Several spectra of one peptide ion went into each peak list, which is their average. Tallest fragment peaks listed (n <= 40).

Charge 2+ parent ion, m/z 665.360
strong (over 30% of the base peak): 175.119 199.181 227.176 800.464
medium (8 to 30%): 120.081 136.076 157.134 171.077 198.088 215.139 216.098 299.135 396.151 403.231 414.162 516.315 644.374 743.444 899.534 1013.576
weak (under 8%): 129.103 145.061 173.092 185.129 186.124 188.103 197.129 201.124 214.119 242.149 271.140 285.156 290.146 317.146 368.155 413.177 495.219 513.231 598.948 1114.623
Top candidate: GSATNVGVQILDR
How sure: 99%
Elemental formula: C55H96N18O20
Calculated mass: 1328.7048 Da
Bond coverage: 11 of 12
Assignments: [(145.061, "b2+"), (173.092, "internal AT"), (175.119, "y1+"), (186.124, "internal NV-CO"), (188.103, "a3+"), (198.088, "b3-H2O+"), (199.181, "internal IL-CO"), (214.119, "internal NV"), (216.098, "b3+"), (227.176, "internal IL"), (242.149, "internal QI"), (271.140, "internal NVG"), (285.156, "internal GVQ"), (290.146, "y2+"), (299.135, "b4-H2O+"), (317.146, "b4+"), (403.231, "y3+"), (413.177, "b5-H2O+"), (414.162, "b5-NH3+"), (513.231, "b6-NH3+"), (516.315, "y4+"), (644.374, "y5+"), (743.444, "y6+"), (800.464, "y7+"), (899.534, "y8+"), (1013.576, "y9+"), (1114.623, "y10+")]

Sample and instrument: The sample was sourced from Escherichia coli. The experiment used HCD for fragmentation.